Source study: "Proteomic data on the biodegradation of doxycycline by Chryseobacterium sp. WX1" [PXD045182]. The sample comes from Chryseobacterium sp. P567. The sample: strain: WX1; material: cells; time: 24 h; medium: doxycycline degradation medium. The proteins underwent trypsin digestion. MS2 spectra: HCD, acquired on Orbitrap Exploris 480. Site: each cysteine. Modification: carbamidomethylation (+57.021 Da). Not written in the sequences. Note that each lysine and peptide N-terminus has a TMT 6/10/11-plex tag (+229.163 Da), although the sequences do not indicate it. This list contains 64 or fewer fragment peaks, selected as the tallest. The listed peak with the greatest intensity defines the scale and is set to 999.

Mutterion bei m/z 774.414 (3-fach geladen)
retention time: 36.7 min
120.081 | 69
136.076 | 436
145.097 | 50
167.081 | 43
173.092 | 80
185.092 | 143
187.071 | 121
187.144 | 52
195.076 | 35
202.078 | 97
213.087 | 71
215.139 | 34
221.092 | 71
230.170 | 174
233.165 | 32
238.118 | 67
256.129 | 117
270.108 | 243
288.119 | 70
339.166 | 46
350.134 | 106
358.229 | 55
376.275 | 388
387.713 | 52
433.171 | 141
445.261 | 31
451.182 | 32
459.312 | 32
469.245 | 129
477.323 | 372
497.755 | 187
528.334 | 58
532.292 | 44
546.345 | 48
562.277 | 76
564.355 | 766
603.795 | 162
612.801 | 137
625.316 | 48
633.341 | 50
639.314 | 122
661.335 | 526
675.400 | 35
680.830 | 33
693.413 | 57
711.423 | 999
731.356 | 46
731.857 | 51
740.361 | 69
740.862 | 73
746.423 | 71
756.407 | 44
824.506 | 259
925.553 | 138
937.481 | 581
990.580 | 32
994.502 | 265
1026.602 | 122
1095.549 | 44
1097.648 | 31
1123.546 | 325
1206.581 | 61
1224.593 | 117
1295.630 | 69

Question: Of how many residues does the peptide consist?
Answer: The peptide has 17 residues.

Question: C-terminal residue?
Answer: Lysine (K).

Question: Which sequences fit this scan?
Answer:
1. QSSEIYGETATTLFSTK	very strong, 99%

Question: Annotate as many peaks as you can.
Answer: 711.423 = y4 | 564.355 = y3 | 937.481 = b6 | 661.335 = b4 | 136.076 = Imm-Y | 376.275 = y1 | 477.323 = y2 | 1123.546 = b8 | 994.502 = b7 | 824.506 = y5 | 270.108 = int GET-H2O | 230.170 = intact tag | 925.553 = y6 | 1026.602 = y7 | 187.071 = int GE | 1224.593 = b9 | 350.134 = int YGE | 173.092 = int TA | 221.092 = int YG | 288.119 = int GET | 120.081 = Imm-F | 1295.630 = b10 | 1206.581 = b9-H2O | 693.413 = y4-H2O | 358.229 = b1 | 187.144 = int TL-CO | 633.341 = a4 | 145.097 = int TA-CO | 546.345 = y3-H2O | 756.407 = b5-H2O | 532.292 = b3 | 1095.549 = a8 | 215.139 = int TL | 459.312 = y2-H2O | 451.182 = int YGET | 445.261 = b2 | 1097.648 = y8

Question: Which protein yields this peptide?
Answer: Glycerol kinase (glpK, A0A1N7MUS6, Chryseobacterium gambrini), residues 219 to 235; number of other genes with the same peptide: 1.

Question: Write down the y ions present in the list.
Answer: y1, y2, y3, y4, y5, y6, y7 and y8.

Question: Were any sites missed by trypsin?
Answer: Zero.

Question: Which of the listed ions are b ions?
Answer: b1, b2, b3, b4, b6, b7, b8, b9 and b10.